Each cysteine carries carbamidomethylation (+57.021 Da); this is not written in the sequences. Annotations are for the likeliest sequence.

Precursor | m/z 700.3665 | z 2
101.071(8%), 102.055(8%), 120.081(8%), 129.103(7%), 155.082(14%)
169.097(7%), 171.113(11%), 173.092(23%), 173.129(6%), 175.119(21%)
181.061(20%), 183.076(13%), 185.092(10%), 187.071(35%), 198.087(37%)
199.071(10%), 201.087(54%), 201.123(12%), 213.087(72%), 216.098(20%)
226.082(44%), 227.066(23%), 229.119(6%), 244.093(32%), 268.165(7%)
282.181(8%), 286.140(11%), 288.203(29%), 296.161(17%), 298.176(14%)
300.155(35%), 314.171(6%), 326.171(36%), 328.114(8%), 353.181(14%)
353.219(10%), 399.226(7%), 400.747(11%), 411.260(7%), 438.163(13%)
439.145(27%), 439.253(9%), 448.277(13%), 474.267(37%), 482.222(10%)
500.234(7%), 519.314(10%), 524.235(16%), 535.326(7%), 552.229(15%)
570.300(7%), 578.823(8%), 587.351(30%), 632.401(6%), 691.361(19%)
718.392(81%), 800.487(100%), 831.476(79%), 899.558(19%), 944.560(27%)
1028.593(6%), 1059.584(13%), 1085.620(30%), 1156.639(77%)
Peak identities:
a1	101.07
Imm-E	102.06
IG internal	171.11
y1	175.12
DP-CO internal	185.09
GE internal	187.07
DI-CO internal	201.12
DP internal	213.09
a2	216.10
b2-H2O	226.08
b2-NH3	227.07
DI internal	229.12
b2	244.09
y2	288.20
IGE internal	300.16
PDI internal	326.17
DPD internal	328.11
b4-H2O	438.16
b4-NH3	439.15
PDII internal	439.25
y4	474.27
b5-NH3	552.23
y10²⁺	578.82
y5	587.35
precursor-H2O²⁺	691.36
y6	718.39
y7	831.48
y8	944.56
y9	1059.58
y10	1156.64
Ranked matches:
1. QDPDIIMIGEIR (confidence 99%)
Mods: none
Elemental formula: C60H102N16O20S
Calculated monoisotopic mass: 1398.7177 Da
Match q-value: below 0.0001
Neutral mass: 1398.718 Da
Residues the ladder does not order: Q1-D2, G9-E10
Probable second peptide in the scan: EALGEVPALASLTK (2+), giving b2 201.09, b3 314.17, y4 448.28, b5 500.23, y5 519.31, y6 632.40, y8 800.49, y9 899.56, y10 1028.59, y11 1085.62

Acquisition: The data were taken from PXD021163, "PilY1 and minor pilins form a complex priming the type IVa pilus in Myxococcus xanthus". The sample was prepared from Myxococcus xanthus DK 1622. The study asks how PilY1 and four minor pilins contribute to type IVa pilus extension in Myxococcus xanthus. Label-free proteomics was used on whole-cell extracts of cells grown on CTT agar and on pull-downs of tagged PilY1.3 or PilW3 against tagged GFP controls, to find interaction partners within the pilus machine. Experimental condition: strain: DK1622 derivative. Proteolytic enzyme: trypsin. For these measurements the instrument was Q Exactive.